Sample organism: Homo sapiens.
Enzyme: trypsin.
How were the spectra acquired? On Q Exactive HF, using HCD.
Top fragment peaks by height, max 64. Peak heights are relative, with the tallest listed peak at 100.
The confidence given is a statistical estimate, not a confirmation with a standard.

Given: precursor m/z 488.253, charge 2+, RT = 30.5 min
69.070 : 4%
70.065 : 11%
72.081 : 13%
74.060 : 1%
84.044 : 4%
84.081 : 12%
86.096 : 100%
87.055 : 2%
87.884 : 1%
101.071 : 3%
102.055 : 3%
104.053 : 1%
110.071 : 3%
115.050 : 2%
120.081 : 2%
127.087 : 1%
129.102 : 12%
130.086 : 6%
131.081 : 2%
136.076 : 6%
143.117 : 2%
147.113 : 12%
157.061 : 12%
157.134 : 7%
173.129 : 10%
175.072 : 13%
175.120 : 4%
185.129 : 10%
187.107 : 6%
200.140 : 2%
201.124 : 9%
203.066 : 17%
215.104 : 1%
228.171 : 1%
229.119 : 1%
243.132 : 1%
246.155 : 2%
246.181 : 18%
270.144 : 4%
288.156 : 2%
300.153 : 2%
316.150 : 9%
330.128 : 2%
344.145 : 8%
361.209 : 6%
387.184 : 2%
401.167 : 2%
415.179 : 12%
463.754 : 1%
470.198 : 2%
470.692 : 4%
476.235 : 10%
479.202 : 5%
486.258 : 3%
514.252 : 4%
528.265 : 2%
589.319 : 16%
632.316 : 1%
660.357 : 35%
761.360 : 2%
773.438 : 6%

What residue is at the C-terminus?
K (lysine).

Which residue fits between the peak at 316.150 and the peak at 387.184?
Difference 71.034, in line with alanine (A) (residue mass 71.037).

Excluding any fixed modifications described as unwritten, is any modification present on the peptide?
No.

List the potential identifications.
SDIAIDDVK (99%)

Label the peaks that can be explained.
imm V at 72.081 | imm K-NH3 at 84.081 | imm L/I at 86.096 | y1-H2O at 129.102 | y1-NH3 at 130.086 | y1 at 147.113 | int. IA-CO at 157.134 | a2 at 175.072 | int. IA at 185.129 | int. DV-CO at 187.107 | int. DI-CO at 201.124 | b2 at 203.066 | int. DV at 215.104 | y2-H2O at 228.171 | int. DI at 229.119 | y2 at 246.181 | a3 at 288.156 | int. DIA at 300.153 | b3 at 316.150 | int. DDV at 330.128 | int. IDD at 344.145 | y3 at 361.209 | b4 at 387.184 | int. AIDD at 415.179 | y4 at 476.235 | y5 at 589.319 | y6 at 660.357 | y7 at 773.438

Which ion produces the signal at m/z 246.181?
m/z 246.181 is labelled y2, which refers to the last 2 residues (VK), charge 1+.

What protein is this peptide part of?
MAM domain-containing protein 2 (MAMDC2, Q7Z304), residues 650 to 658.

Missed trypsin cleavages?
There are none.

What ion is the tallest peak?
You are looking at imm L/I at m/z 86.096, which corresponds to the immonium ion of leucine or isoleucine.